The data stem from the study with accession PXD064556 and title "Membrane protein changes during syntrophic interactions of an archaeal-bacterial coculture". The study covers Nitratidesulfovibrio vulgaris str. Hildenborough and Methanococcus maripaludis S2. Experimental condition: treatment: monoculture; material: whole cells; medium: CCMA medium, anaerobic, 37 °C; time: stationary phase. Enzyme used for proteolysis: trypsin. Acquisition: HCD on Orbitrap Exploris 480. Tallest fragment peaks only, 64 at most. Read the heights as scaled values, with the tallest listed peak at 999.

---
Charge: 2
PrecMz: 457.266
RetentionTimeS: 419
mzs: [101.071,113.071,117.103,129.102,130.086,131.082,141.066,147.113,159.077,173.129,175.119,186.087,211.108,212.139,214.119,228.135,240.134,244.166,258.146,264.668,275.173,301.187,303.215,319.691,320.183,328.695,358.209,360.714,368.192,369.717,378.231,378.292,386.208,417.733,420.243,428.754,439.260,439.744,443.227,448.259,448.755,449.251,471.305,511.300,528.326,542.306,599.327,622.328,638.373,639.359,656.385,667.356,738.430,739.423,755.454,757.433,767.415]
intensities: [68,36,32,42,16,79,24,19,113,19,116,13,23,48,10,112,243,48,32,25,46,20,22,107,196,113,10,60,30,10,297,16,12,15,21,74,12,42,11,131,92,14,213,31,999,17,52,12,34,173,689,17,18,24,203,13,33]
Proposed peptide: GTVQGPAKR
Match probability: 0.99
Formula: C38H68N14O12
Calculated monoisotopic mass: 912.5141 Da
Share of listed intensity explained: 83%
Bonds covered: 7 of 8
Protein: Large ribosomal subunit protein uL3 (rpl3, Q6LX10)
Measured neutral mass: 912.517 Da
Order taken from the database: P6-A7
Annotation: 101.071 immonium Q; 131.082 a2; 141.066 b2-H2O; 159.077 b2; 175.119 y1; 186.087 internal QG; 228.135 internal VQ; 240.134 b3-H2O; 258.146 b3; 264.668 y5^2+; 303.215 y2; 320.183 y6-NH3^2+; 328.695 y6^2+; 358.209 a4; 368.192 b4-H2O; 369.717 y7-NH3^2+; 378.231 y7^2+; 386.208 b4; 420.243 y8-NH3^2+; 428.754 y8^2+; 443.227 b5; 448.259 p-H2O^2+; 448.755 p-NH3^2+; 471.305 y4; 511.300 y5-NH3; 528.326 y5; 639.359 y6-NH3; 656.385 y6; 738.430 y7-NH3; 755.454 y7